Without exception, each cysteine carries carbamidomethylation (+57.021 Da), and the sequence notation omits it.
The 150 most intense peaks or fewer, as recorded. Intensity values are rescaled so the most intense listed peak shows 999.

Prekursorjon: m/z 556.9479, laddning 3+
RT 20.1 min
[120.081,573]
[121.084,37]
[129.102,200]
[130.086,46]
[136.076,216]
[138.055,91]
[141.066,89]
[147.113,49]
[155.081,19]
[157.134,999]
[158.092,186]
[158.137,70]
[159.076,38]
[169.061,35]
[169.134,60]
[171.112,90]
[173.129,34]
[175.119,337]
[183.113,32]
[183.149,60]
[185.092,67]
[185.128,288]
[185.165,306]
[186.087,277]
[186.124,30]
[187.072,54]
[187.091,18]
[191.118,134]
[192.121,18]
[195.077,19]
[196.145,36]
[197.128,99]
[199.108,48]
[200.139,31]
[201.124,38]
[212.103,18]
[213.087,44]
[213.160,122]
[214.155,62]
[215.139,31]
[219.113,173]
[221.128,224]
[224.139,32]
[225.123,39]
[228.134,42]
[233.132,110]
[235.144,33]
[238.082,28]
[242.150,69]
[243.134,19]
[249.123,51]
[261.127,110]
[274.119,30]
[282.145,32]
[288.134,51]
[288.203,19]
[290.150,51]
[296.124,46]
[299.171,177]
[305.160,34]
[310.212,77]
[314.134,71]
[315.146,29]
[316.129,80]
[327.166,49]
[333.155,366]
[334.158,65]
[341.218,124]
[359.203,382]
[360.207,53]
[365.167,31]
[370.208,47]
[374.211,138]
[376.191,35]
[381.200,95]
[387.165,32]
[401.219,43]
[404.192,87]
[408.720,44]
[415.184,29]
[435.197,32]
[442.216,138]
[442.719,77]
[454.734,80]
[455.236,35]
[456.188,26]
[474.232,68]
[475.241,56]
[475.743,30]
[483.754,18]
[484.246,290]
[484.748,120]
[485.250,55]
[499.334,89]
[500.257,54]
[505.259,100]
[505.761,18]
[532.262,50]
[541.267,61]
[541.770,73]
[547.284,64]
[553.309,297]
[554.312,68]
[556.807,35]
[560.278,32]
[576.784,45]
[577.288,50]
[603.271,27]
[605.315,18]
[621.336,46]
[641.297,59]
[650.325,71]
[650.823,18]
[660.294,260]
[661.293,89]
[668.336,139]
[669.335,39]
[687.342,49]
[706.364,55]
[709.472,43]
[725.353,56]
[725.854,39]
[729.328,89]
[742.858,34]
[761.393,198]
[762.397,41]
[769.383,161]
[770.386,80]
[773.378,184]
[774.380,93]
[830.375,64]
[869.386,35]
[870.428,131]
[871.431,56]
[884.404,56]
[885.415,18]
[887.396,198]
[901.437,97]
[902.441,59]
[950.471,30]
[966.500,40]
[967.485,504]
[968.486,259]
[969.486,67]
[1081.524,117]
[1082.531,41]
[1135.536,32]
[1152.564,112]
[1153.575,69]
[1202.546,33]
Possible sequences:
1. AINAFANPTTN[Deamidated]SYKR: confident
Mods: deamidation on N11; Calculated mass: 1667.8267 Da; Error: -2.9 ppm; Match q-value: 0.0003; Organism: Aliivibrio salmonicida; Neutral mass: 1667.822 Da
Labelled peaks: 157.134 a2, 120.081 Imm-F, 967.485 y8, 333.155 int NAF, 175.119 y1, 553.309 y4, 484.246 y8^2, 185.128 b2, 186.087 int NA, 968.486 y8 13C, 136.076 Imm-Y, 158.092 y1-NH3, 299.171 b3, 219.113 int AF, 769.383 y6, 668.336 y5, 191.118 int AF-CO, 870.428 y7, 484.748 y8^2 13C, 1081.524 y9, 1152.564 y10, 171.112 int PT-CO, 404.192 int NAFA, 770.386 y6 13C, 541.770 y9^2 13C, 650.325 y11^2, 158.137 a2 13C, 1153.575 y10 13C, 554.312 y4 13C, 969.486 y8 13C2, 334.158 int NAF 13C, 541.267 y9^2, 871.431 y7 13C, 475.241 y8-H2O^2, 485.250 y8^2 13C2, 290.150 int AFA, 577.288 y10^2 13C, 532.262 y9-H2O^2, 199.108 int PT, 370.208 b4, 576.784 y10^2, 228.134 int IN, 1082.531 y9 13C, 669.335 y5 13C, 121.084 Imm-F 13C, 376.191 y6-H2O^2, 742.858 y13^2, 1135.536 y10-NH3, 282.145 b3-NH3, 200.139 int IN-CO, 475.743 y8-H2O^2 13C, 415.184 int PTTN[Deamidated], 650.823 y11^2 13C, 212.103 int NP, 187.091 int NA 13C, 192.121 int AF-CO 13C

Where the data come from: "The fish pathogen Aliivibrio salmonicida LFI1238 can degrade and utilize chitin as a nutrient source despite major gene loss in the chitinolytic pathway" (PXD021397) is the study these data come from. The biological material was derived from Aliivibrio salmonicida LFI1238. Experimental condition: strain: LFI1238; medium: minimal medium with 1% beta-chitin as sole carbon source; time: mid-exponential phase. The enzyme used for digestion was trypsin. The instrument in this experiment was Q Exactive; ions were fragmented by HCD.